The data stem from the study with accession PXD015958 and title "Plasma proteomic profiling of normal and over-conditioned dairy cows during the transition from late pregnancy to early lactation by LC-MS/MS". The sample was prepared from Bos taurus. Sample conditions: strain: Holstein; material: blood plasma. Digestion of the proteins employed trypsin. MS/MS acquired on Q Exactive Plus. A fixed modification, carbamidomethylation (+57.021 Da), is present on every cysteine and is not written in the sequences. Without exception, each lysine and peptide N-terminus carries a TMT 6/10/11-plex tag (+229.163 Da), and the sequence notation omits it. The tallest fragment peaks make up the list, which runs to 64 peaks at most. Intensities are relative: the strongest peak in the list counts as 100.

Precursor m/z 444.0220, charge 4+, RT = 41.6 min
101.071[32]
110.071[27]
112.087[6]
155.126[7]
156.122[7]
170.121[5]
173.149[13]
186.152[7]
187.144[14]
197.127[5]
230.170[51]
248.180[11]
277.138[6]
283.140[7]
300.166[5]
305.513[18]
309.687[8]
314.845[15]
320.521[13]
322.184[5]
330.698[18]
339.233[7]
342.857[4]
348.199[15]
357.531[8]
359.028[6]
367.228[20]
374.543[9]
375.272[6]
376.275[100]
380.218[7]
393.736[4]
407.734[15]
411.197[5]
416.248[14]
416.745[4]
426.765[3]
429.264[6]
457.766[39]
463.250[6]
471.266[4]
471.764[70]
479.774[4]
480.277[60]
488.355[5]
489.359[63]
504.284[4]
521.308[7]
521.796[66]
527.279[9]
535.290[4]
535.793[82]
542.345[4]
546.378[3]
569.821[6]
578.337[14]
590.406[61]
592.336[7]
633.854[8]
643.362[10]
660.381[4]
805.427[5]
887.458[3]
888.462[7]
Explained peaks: y1 = 376.275; y2 = 489.359; y3 = 590.406; b1 = 367.228; b2 = 504.284; b3 = 660.381; b3++ = 330.698; b5++ = 407.734; b6++ = 471.764; b6+++ = 314.845; b7++ = 535.793; b7+++ = 357.531; b8++ = 592.336; b3-NH3 = 643.362; b3-NH3++ = 322.184; b6-NH3++ = 463.250; b7-NH3++ = 527.279; b9-H2O++ = 633.854; a1 = 339.233; int. PGQ = 283.140; int. PGQQ = 411.197; immonium Q = 101.071; immonium H = 110.071; immonium R-NH3 = 112.087; whole tag = 230.170
Hits:
1. HHRPGQQITLK (99%)
Molecular formula: C73[13C]8H135N23[15N]2O19
Matched intensity: 60%
Backbone bonds with an ion: 9 of 10
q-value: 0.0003
Protein: Complement C3 (C3, Q2UVX4)
Residues: 572-582
Measured neutral mass: 1772.059 Da